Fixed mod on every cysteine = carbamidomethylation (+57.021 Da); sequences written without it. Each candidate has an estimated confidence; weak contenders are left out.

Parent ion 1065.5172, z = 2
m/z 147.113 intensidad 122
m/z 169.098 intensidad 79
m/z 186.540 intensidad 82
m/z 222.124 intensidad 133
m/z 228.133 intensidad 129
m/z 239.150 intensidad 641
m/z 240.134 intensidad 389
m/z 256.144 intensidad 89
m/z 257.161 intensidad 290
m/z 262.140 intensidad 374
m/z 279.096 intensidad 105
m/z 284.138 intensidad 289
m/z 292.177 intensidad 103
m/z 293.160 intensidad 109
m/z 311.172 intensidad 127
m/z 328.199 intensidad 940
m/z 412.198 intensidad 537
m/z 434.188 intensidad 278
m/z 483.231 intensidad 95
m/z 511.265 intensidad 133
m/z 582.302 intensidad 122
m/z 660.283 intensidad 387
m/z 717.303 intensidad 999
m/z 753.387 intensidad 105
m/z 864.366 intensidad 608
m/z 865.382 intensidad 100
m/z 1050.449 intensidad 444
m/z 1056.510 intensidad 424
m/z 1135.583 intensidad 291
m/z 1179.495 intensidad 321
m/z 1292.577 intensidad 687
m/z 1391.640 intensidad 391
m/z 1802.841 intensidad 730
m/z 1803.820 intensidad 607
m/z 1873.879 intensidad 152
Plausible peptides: {"QKAPWQVLEWFGPEGDDK": 0.99}
Modified residues: none
Precursor error: -0.9 ppm
Bonds covered: 12 of 17
Observed mass: 2129.020 Da
Stretches of unproven order: Q1-K2, P4-Q6, P13-E14, G15-D16
Fragment ions: 147.113 = y1 | 262.140 = y2 | 434.188 = y4 | 660.283 = y6 | 717.303 = y7 | 864.366 = y8 | 1050.449 = y9 | 1179.495 = y10 | 1292.577 = y11 | 1391.640 = y12 | 1802.841 = y15 | 1873.879 = y16 | 257.161 = b2 | 328.199 = b3 | 239.150 = b2-H2O | 240.134 = b2-NH3 | 311.172 = b3-NH3 | 1056.510 = parent-H2O(2+) | 169.098 = int. AP | 228.133 = int. QV | 256.144 = int. PW-CO | 284.138 = int. PW | 412.198 = int. PWQ | 511.265 = int. PWQV

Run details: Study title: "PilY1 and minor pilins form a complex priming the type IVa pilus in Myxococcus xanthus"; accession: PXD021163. Sampled organism(s): Myxococcus xanthus DK 1622. Conditions of this sample: strain: DK1622 derivative. Digestion: trypsin. Source instrument: Q Exactive.